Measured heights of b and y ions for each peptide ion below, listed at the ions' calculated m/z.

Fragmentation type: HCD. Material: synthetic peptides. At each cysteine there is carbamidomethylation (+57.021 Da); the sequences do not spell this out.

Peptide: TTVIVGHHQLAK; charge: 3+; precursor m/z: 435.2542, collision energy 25
(551.330 100) y(10)^2
(501.796 59) y(9)^2
(445.254 38) y(8)^2
(203.103 27) b(2)
(601.854 20) y(11)^2
(395.720 13) y(7)^2
(790.432 10) y(7)
(889.500 8) y(8)
(596.352 6) y(5)
(147.113 5) y(1)
(218.150 4) y(2)
(367.209 4) y(6)^2
(459.293 3) y(4)
(298.679 3) y(5)^2
(733.410 2) y(6)
(302.171 2) b(3)
(331.234 2) y(3)
(1002.584 1) y(9)
(487.264 1) b(9)^2
(543.806 1) b(10)^2
(579.325 1) b(11)^2
(514.324 1) b(5)
(845.463 1) b(8)
(708.404 1) b(7)

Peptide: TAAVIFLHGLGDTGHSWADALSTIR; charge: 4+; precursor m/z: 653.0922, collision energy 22
(813.092 100) y(23)^3
(756.390 37) y(21)^3
(173.092 30) b(2)
(789.407 26) b(16)^2
(789.413 26) y(22)^3
(648.851 18) b(13)^2
(244.129 12) b(3)
(343.198 8) b(4)
(718.696 8) y(20)^3
(476.283 7) y(4)
(878.934 5) y(17)^2
(836.771 5) y(24)^3
(707.857 4) y(13)^2
(712.029 4) b(21)^3
(1010.997 4) b(20)^2
(1004.006 3) y(19)^2
(947.464 2) y(18)^2
(674.334 2) b(20)^3
(560.293 1) y(10)^2
(175.119 1) y(1)

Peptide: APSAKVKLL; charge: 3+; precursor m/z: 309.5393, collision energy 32
(373.281 100) y(3)
(132.102 76) y(1)
(245.186 51) y(2)
(600.444 41) y(5)
(256.129 41) b(3)
(379.760 37) y(7)^2
(758.513 35) y(7)
(472.349 33) y(4)
(428.287 20) y(8)^2
(300.726 15) y(5)^2
(671.481 12) y(6)
(336.244 10) y(6)^2
(169.097 9) b(2)

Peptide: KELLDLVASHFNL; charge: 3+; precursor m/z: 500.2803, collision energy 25
(712.424 100) b(6)
(688.341 84) y(6)
(684.370 56) b(12)^2
(599.340 40) b(5)
(132.102 19) y(1)
(617.304 17) y(5)
(787.410 15) y(7)
(811.492 12) b(7)
(394.208 12) y(7)^2
(627.348 10) b(11)^2
(685.869 10) y(12)^2
(406.250 10) b(7)^2
(356.716 6) b(6)^2
(344.674 5) y(6)^2
(553.814 5) b(10)^2
(530.272 4) y(4)
(484.313 4) b(4)
(441.768 3) b(8)^2
(371.229 3) b(3)
(246.145 2) y(2)
(393.213 1) y(3)
(900.494 1) y(8)
(450.751 1) y(8)^2
(258.145 1) b(2)
(882.529 1) b(8)
(300.174 1) b(5)^2

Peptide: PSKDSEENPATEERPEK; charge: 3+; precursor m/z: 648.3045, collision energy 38
(888.442 100) y(7)
(1056.532 48) y(9)
(887.374 42) b(8)
(528.770 36) y(9)^2
(959.479 33) y(8)
(787.394 27) y(6)
(658.352 26) y(5)
(773.331 17) b(7)
(444.191 16) b(8)^2
(492.717 14) b(9)^2
(157.097 12) b(3)^2
(373.208 9) y(3)
(428.214 9) b(4)
(313.187 9) b(3)
(185.092 8) b(2)
(147.113 8) y(1)
(644.289 7) b(6)
(923.427 7) y(16)^2
(879.911 6) y(15)^2
(815.863 5) y(14)^2
(1170.575 5) y(10)
(387.169 5) b(7)^2
(515.246 5) b(5)
(758.350 4) y(13)^2
(528.236 3) b(10)^2
(265.158 3) y(4)^2
(1630.719 3) y(14)
(585.791 2) y(10)^2
(276.155 2) y(2)
(329.680 2) y(5)^2

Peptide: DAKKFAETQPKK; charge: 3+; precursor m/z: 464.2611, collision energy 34
(372.261 100) y(3)
(147.113 73) y(1)
(601.367 32) y(5)
(538.809 25) y(9)^2
(602.856 24) y(10)^2
(801.446 14) y(7)
(948.515 14) y(8)
(275.208 13) y(2)
(638.375 12) y(11)^2
(730.409 11) y(6)
(187.071 11) b(2)
(443.261 11) b(4)
(661.367 10) b(6)
(446.232 10) b(8)^2
(510.261 10) b(9)^2
(590.330 9) b(5)
(622.835 8) b(11)^2
(1019.516 8) b(9)
(790.409 8) b(7)
(301.187 8) y(5)^2
(891.457 7) b(8)
(331.187 7) b(6)^2
(401.227 7) y(7)^2
(395.708 6) b(7)^2
(500.319 5) y(4)

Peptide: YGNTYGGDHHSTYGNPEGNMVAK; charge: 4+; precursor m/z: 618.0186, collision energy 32
(423.213 100) y(8)^2
(619.323 92) y(6)
(812.824 57) b(15)^2
(845.419 47) y(8)
(748.366 38) y(7)
(221.092 34) b(2)
(147.113 31) y(1)
(586.262 29) y(16)^3
(335.135 23) b(3)
(218.150 22) y(2)
(878.889 18) y(16)^2
(755.803 17) b(14)^2
(645.760 13) b(12)^2
(436.183 12) b(4)
(317.218 11) y(3)
(1189.466 8) b(11)
(504.204 7) b(14)^3
(448.259 6) y(4)
(562.302 6) y(5)
(712.313 6) y(20)^3
(1102.434 6) b(10)
(542.219 5) b(15)^3

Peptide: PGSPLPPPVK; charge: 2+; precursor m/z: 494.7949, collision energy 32
(537.340 100) y(5)
(242.114 31) b(3)
(155.081 25) b(2)
(891.530 24) y(9)
(747.476 24) y(7)
(440.287 22) y(4)
(834.508 10) y(8)
(343.234 9) y(3)
(147.113 8) y(1)
(452.250 8) b(5)
(650.424 7) y(6)
(374.242 7) y(7)^2
(549.303 5) b(6)
(339.166 4) b(4)
(269.173 3) y(5)^2
(417.758 2) y(8)^2
(842.477 2) b(9)
(246.181 1) y(2)
(646.356 1) b(7)
(325.715 1) y(6)^2